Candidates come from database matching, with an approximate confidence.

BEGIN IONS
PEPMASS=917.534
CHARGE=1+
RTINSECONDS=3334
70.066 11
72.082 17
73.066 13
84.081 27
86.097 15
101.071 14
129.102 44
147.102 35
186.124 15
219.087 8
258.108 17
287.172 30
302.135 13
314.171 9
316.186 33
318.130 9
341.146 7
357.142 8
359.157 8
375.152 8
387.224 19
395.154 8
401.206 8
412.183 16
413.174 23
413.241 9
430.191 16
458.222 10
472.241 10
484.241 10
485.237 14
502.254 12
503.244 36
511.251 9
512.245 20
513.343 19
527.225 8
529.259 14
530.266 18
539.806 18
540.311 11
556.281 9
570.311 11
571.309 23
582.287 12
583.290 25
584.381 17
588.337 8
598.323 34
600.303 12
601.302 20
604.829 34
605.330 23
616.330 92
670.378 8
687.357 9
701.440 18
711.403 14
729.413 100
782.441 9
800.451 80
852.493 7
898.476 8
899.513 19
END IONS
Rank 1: SETGKLLAV (confident)
Molecular formula: C40H72N10O14
Calculated mass: 916.5229 Da
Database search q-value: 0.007
Source protein: Probable ATP-dependent RNA helicase DDX52 (DDX52, Q9Y2R4)
Location: 395-403
Observed mass: 916.527 Da
Order taken from the database: S1-T3
Fragment annotation:
immonium V: 72.082
immonium K-NH3: 84.081
immonium L/I: 86.097
int TGK: 287.172
b3+: 318.130
b4-H2O+: 357.142
b4+: 375.152
b5-H2O+: 485.237
b5+: 503.244
a6+: 588.337
b6-H2O+: 598.323
b6+: 616.330
b7-H2O+: 711.403
b7+: 729.413
b8-H2O+: 782.441
b8+: 800.451
precursor-H2O+: 899.513

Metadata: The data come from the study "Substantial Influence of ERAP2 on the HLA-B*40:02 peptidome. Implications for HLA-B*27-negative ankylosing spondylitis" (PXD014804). The origin of the sample is Homo sapiens. HLA class I peptides immunopurified from 1x10^9 cells with W6/32 antibody, eluted with 1% TFA, 5 kDa filtered; Reprosil C18-Aqua capillary column, 180 min 7-40% acetonitrile gradient, Q Exactive Plus data-dependent MS/MS. Conditions of this sample: strain: HMy2.C1R transfected with HLA-B*40:02; material: B lymphoblastoid cells; extract: HLA class I-bound peptides (W6/32 immunoaffinity, acid elution). No digest: the peptides were measured without adding a protease. Fragmentation mode: HCD.